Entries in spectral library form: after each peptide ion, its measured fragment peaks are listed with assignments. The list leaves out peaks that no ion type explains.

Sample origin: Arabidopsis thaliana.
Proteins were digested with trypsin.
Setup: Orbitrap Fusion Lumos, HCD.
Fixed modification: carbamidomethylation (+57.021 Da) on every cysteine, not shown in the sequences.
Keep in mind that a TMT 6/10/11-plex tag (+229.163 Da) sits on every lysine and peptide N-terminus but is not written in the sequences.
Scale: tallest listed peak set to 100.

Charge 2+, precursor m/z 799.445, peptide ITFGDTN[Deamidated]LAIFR
120.08 9 imm. F
158.09 3 y(1)-NH3+
175.12 22 y(1)+
185.13 2 LA internal
230.17 50 intact tag
298.21 2 LAI internal
300.16 2 N[Deamidated]LA internal
305.16 14 y(2)-NH3+
315.26 25 a(1)+
322.19 4 y(2)+
343.26 28 b(1)+
401.20 5 TN[Deamidated]LA internal
416.31 2 a(2)+
435.27 3 y(3)+
444.30 14 b(2)+
489.28 2 y(4)-NH3+
506.31 4 y(4)+
563.38 3 a(3)+
591.37 7 b(3)+
602.37 2 y(5)-NH3+
619.39 100 y(5)+
648.39 4 b(4)+
734.42 12 y(6)+
763.42 32 b(5)+
790.44 5 parent-H2O++
790.94 6 parent-H2O++ 13C
817.46 2 y(7)-H2O+
818.45 2 y(7)-NH3+
835.47 34 y(7)+
864.47 6 b(6)+
950.49 2 y(8)+
961.48 3 b(7)-H2O+
979.49 43 b(7)+
1007.52 6 y(9)+
1092.58 9 b(8)+
1154.58 7 y(10)+
1163.61 11 b(9)+
1255.63 18 y(11)+
1276.70 3 b(10)+
Conf.: confident, 99%

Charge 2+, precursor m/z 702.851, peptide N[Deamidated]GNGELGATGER
112.09 4 imm. R-NH3
157.11 2 y(1)-H2O+
158.09 8 y(1)-NH3+
159.08 2 TG internal
175.12 31 y(1)+
187.07 4 GE internal
230.17 35 intact tag
287.14 3 y(2)-NH3+
300.16 2 GEL internal
304.16 2 y(2)+
317.20 7 a(1)+
344.16 7 y(3)-NH3+
345.20 88 b(1)+
361.18 4 y(3)+
445.21 7 y(4)-NH3+
462.23 5 y(4)+
488.27 2 a(3)+
516.26 2 b(3)+
533.27 3 y(5)+
590.29 8 y(6)+
685.37 2 y(7)-H2O+
693.85 8 parent-H2O++
694.34 12 parent-NH3++
787.42 3 a(6)+
815.41 9 b(6)+
832.42 2 y(8)+
872.43 15 b(7)+
889.44 8 y(9)+
915.47 5 a(8)+
943.47 10 b(8)+
986.45 4 y(10)-NH3+
1003.49 2 y(10)+
1026.50 2 b(9)-H2O+
1042.49 6 y(11)-H2O+
1043.48 9 y(11)-NH3+
1044.51 5 b(9)+
1060.50 100 y(11)+
1101.54 2 b(10)+
Conf.: confident, 99%

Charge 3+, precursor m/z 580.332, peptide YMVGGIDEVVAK
136.08 6 imm. Y
143.12 3 GI-CO internal
171.11 3 GI internal
171.15 2 VV-CO internal
199.14 2 VV internal
201.12 4 ID-CO internal
217.08 6 DE-CO internal
229.12 7 ID internal
230.17 29 intact tag
245.08 25 DE internal
286.14 5 GID internal
343.16 10 GGID internal
344.15 2 DEV internal
376.28 57 y(1)+
393.23 4 b(1)+
447.31 100 y(2)+
524.27 15 b(2)+
546.38 82 y(3)+
623.34 26 b(3)+
645.45 9 y(4)+
680.36 16 b(4)+
737.39 53 b(5)+
822.48 8 a(6)+
850.47 25 b(6)+
889.52 4 y(6)+
965.50 40 b(7)+
1066.55 8 a(8)+
1094.54 57 b(8)+
1193.61 9 b(9)+
Conf.: confident, 99%

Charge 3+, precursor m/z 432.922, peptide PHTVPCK
110.07 14 imm. H
230.10 9 PC-CO internal
230.17 56 intact tag
232.64 63 b(2)++
258.09 3 PC internal
268.66 2 y(2)++
274.16 76 b(3)-H2O++
283.17 44 b(3)++
317.18 36 y(3)++
323.70 2 b(4)-H2O++
327.22 4 b(1)+
376.28 58 y(1)+
436.29 21 a(2)+
464.28 51 b(2)+
519.28 3 y(2)-NH3+
536.31 93 y(2)+
537.34 8 a(3)+
547.32 30 b(3)-H2O+
565.33 32 b(3)+
615.35 2 y(3)-H2O+
633.36 100 y(3)+
636.40 7 a(4)+
646.39 7 b(4)-H2O+
664.40 7 b(4)+
Conf.: fairly confident, 95%